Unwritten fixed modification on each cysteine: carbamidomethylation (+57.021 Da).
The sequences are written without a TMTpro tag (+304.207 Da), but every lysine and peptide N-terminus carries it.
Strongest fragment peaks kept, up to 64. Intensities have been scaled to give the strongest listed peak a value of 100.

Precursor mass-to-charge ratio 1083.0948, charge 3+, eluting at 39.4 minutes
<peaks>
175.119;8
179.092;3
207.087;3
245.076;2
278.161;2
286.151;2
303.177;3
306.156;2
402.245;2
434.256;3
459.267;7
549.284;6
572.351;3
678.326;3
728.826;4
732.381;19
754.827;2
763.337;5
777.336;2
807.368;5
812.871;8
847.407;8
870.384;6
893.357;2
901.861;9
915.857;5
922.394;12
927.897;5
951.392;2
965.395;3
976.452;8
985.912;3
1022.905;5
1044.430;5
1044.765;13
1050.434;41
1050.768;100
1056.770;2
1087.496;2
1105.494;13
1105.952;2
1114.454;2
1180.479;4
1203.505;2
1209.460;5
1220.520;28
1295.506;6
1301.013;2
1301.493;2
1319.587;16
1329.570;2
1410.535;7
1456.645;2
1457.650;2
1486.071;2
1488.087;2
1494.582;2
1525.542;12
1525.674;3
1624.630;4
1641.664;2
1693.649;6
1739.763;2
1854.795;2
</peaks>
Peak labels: y1 (175.119), y2 (303.177), y3 (402.245), y4 (459.267), y5 (572.351), y6 (732.381), y7 (847.407), y8 (976.452), y9 (1105.494), y10 (1220.520), y11 (1319.587), y12 (1456.645), y12++ (728.826), b1 (434.256), b2 (549.284), b3 (678.326), b4 (807.368), b5 (922.394), b7 (1180.479), b8 (1295.506), b9 (1410.535), b11 (1624.630), y2-NH3 (286.151), y13-H3PO4 (1525.674), y13-H3PO4++ (763.337), y14-H3PO4++ (812.871), y15-H3PO4 (1739.763), y15-H3PO4++ (870.384), y16-H3PO4 (1854.795), y16-H3PO4++ (927.897), y19-H3PO4++ (1114.454), y22-H3PO4++ (1301.013), b12-H3PO4 (1693.649), b13-H3PO4++ (915.857), b14-H3PO4++ (965.395), b15-H3PO4++ (1022.905), b18-H3PO4++ (1209.460), b23-H3PO4++ (1488.087), precursor-H3PO4+++ (1050.434), int DE (245.076), precursor-H3PO4+++ isotope (1050.768), y12 isotope (1457.650)
Suggested sequence: EDEEDEEDDDVS(ph)HVDEEDCLGVQR [99%]
Theoretical neutral mass: 3246.2628 Da
Bonds covered: 21 of 23
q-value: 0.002
Source protein: Peroxisomal membrane protein PEX14 (PEX14, O75381)
Residues: 324-347
Precursor neutral mass: 3246.263 Da

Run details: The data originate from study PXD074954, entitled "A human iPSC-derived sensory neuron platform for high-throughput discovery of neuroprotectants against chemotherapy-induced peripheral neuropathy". The sample was prepared from Homo sapiens. The sample: run type: fraction series; extract: Fe-NTA phosphopeptide enrichment; fraction: 13. Cleaved with trypsin. MS2 spectra: HCD, acquired on Orbitrap Ascend.